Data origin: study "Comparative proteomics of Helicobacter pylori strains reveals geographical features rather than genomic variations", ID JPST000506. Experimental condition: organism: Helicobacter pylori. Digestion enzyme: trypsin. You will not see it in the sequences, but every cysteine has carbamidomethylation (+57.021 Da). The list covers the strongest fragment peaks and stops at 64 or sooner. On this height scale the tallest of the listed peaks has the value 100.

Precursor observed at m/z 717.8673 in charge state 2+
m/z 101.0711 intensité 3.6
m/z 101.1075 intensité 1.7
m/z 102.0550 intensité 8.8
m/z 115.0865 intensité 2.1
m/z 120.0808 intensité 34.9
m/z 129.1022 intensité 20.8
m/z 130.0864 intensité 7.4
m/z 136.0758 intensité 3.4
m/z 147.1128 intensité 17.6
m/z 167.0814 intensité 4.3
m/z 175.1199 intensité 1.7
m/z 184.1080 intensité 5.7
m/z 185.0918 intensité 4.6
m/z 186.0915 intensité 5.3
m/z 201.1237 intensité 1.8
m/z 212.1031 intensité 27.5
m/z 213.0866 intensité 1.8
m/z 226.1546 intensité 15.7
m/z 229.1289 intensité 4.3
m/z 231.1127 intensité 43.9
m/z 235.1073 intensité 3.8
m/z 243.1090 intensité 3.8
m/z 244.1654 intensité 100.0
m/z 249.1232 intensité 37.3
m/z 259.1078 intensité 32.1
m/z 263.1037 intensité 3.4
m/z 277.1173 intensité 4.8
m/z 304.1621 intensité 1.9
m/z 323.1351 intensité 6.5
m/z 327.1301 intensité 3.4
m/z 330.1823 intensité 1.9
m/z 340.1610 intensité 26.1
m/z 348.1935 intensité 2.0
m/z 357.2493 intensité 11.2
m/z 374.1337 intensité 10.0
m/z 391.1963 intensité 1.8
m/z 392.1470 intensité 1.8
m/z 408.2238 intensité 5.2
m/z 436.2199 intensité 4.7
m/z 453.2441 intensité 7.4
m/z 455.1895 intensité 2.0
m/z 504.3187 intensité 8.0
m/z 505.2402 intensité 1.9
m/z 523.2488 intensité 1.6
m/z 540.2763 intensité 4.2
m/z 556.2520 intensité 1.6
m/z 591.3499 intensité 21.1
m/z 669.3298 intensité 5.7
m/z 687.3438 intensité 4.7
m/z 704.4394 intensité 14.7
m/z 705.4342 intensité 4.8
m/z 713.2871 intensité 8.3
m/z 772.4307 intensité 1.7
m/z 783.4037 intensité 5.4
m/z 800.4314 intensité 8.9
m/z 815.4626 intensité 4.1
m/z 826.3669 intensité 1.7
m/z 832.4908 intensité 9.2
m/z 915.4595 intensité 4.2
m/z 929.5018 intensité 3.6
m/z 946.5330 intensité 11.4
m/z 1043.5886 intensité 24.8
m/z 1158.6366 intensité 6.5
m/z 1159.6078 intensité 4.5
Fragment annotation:
y1 +K	147.1128
y2 +P	244.1654
y3 +L	357.2493
y4 +F	504.3187
y5 +S	591.3499
y6 +L	704.4394
y7 +Q	832.4908
y8 +N	946.5330
y9 +P	1043.5886
b2 +EF	277.1173
b3 +D	392.1470
y1-H2O	129.1022
y1-NH3	130.0864
y2-H2O	226.1546
y7-NH3	815.4626
y8-NH3	929.5018
b2-H2O	259.1078
b3-H2O	374.1337
b6-H2O	713.2871
b7-H2O	826.3669
a1	102.0550
a2	249.1232
internal PN-CO	184.1080
internal DP-CO	185.0918
internal LS	201.1237
internal PN	212.1031
internal DP	213.0866
internal SF	235.1073
internal NQ	243.1090
internal FD	263.1037
internal DPN	327.1301
internal LSF-H2O	330.1823
internal PNQ	340.1610
internal LSF	348.1935
internal PNQL	453.2441
internal DPNQ	455.1895
internal PNQLS	540.2763
internal PNQLSF	687.3438
imm(Q)	101.0711
imm(K)	101.1075
imm(F)	120.0808
Rank 1: EFDPNQLSFLPK (prob. 99%)
Monoisotopic mass: 1433.7191 Da
Error: +0.7 ppm
Explained intensity: 80%
Backbone bonds with an ion: 10 of 11
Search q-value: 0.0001